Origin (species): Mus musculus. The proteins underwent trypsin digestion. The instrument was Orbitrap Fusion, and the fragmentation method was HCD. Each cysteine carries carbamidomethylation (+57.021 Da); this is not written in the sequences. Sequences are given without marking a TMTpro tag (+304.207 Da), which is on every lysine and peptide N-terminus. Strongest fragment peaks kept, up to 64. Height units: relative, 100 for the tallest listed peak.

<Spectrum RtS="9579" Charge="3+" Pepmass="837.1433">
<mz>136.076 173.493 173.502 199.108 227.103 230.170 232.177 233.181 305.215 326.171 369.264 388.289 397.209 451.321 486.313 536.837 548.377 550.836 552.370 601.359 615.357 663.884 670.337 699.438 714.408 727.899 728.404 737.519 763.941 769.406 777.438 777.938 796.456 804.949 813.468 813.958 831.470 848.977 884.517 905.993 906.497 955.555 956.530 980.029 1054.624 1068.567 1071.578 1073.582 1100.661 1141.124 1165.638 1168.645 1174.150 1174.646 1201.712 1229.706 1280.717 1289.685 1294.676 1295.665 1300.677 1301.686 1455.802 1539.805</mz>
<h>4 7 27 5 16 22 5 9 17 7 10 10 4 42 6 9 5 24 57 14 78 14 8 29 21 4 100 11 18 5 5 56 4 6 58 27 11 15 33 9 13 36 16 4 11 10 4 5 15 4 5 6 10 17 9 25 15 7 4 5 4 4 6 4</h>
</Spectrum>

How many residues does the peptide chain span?
The peptide is 14 residues long.

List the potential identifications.
KFSEEPEVAANFTK
Certainty: 99%

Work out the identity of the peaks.
451.321,y1 +K
552.370,y2 +T
699.438,y3 +F
884.517,y5 +AN
955.555,y6 +A
1054.624,y7 +V
1280.717,y9 +PE
737.519,b1 +K
369.264,b1^2
486.313,b3^2 +FS
1100.661,b4 +E
550.836,b4^2
1229.706,b5 +E
615.357,b5^2
663.884,b6^2 +P
1455.802,b7 +E
728.404,b7^2
777.938,b8^2 +V
848.977,b10^2 +AA
905.993,b11^2 +N
796.456,y4-17
804.949,b9-17^2
1201.712,a5
831.470,precursor-17^3
199.108,internal EP-28
227.103,internal EP
326.171,internal PEV
397.209,internal PEVA
305.215,cleaved tag
906.497,b11^2 13C